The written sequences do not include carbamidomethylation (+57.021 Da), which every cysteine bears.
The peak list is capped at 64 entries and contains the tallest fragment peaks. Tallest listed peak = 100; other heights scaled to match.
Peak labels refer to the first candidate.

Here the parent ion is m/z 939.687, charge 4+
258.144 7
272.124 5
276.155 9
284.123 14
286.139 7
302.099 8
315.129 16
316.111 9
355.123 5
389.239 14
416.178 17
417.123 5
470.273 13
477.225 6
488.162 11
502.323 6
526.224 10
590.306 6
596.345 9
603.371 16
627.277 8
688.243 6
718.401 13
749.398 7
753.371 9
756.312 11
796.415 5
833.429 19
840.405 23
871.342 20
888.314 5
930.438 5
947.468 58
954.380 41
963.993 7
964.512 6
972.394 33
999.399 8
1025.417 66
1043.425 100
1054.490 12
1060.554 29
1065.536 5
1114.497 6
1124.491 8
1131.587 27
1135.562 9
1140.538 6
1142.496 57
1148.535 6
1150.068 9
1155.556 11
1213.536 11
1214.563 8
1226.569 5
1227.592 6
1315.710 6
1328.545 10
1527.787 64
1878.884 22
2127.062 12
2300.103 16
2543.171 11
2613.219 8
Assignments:
| m/z | ion |
|---|---|
| 1043.425 | b10 |
| 1025.417 | b10-H2O |
| 1527.787 | y14 |
| 947.468 | y8 |
| 1142.496 | b11 |
| 954.380 | b9-H2O |
| 972.394 | b9 |
| 1060.554 | y9 |
| 1131.587 | y10 |
| 871.342 | b8 |
| 833.429 | y7 |
| 603.371 | y5 |
| 389.239 | y3 |
| 284.123 | internal PDA |
| 718.401 | y6 |
| 2127.062 | y20 |
| 2543.171 | y24 |
| 756.312 | b7 |
| 1213.536 | b12 |
| 1328.545 | b13 |
| 526.224 | b5 |
| 276.155 | y2 |
| 1150.068 | y22^2+ |
| 627.277 | b6 |
| 302.099 | internal DEG |
| 1124.491 | b11-H2O |
| 963.993 | y18^2+ |
| 258.144 | y2-H2O |
| 286.139 | internal VAD |
| 502.323 | y4 |
| 1114.497 | a11 |
| 1315.710 | y12 |
| 930.438 | y8-NH3 |
| 417.123 | internal DEGD |
| 272.124 | internal AEA |
ID: SATHETEDTAVADEGDAEAEAKPDALALNDDTLLEK, 0.99
Chemical formula: C155H247N41O67 | Backbone bonds with an ion: 23 of 35 | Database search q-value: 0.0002 | Neutral mass: 3754.719 Da

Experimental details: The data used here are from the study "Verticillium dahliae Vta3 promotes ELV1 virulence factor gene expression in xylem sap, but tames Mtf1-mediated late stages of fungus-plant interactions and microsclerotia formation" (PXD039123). Sample organism: Verticillium dahliae JR2. Experimental condition: strain: JR2; material: mycelium; medium: potato dextrose medium; time: 5 days growth; extract: GFP-Trap pull-down eluate. The digestion used trypsin. Measurements were performed with Q Exactive HF as the instrument. Processing: isotope clusters collapsed and converted to charge 1; other peaks left as measured.